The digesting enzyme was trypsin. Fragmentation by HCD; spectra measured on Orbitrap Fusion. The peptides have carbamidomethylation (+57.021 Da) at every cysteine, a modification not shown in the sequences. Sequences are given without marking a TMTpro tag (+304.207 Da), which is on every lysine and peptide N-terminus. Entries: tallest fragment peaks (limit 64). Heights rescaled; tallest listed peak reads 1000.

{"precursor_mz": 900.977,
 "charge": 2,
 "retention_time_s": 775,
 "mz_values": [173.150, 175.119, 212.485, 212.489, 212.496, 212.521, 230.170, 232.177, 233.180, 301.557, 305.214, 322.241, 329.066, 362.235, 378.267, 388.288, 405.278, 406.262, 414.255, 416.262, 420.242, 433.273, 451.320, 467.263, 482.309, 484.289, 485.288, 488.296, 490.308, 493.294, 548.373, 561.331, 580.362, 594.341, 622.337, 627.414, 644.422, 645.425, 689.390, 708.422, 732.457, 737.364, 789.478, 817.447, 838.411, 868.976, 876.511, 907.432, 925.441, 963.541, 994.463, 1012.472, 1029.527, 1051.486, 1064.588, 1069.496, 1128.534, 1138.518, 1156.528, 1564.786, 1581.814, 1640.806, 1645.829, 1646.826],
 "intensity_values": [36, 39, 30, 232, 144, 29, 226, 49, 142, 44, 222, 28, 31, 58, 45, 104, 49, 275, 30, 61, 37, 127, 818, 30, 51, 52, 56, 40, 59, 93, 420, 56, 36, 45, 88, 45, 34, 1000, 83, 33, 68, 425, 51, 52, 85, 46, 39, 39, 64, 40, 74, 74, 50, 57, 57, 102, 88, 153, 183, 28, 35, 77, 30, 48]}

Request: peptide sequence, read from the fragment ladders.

Converting the precursor at m/z 900.977 (2+) to neutral mass gives 1799.939 Da.

y ladder, starting at 19.018 for water plus a proton, read from the C-terminus:
y1 451.320: +432.302 = K(+304.21)
y2 548.373: +97.053 = P
y3 645.425: +97.052 = P
y4 732.457: +87.032 = S
y5 789.478: +57.021 = G
y6 876.511: +87.033 = S
y7 963.541: +87.030 = S
y8 1064.588: +101.047 = T
Gap from the last y ion to MH+: 736.36 = a gap of unknown composition

b series, N-terminal end first, starting from the mass of a proton (1.007):
b1 406.262: +405.255 = T with the terminal +304.21
b2 493.294: +87.032 = S
b3 622.337: +129.043 = E
b4 737.364: +115.027 = D
b5 838.411: +101.047 = T
b6 925.441: +87.030 = S
b7 1012.472: +87.031 = S
b8 1069.496: +57.024 = G
b9 1156.528: +87.032 = S
The gap from the last b ion to the whole peptide (MH+, less water) is 626.41, which corresponds to a gap of unknown composition

The matched peptide is TSEDTSSGSPPK, calculated mass 1799.940 Da.

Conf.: 99%
Peak labels: 305.214 is whole tag, 378.267 is a1, 406.262 is b1, 451.320 is y1, 493.294 is b2, 548.373 is y2, 594.341 is a3, 622.337 is b3, 627.414 is y3-18, 645.425 is y3, 732.457 is y4, 737.364 is b4, 789.478 is y5, 838.411 is b5, 876.511 is y6, 907.432 is b6-18, 925.441 is b6, 963.541 is y7, 994.463 is b7-18, 1012.472 is b7, 1051.486 is b8-18, 1064.588 is y8, 1069.496 is b8, 1128.534 is a9, 1138.518 is b9-18, 1156.528 is b9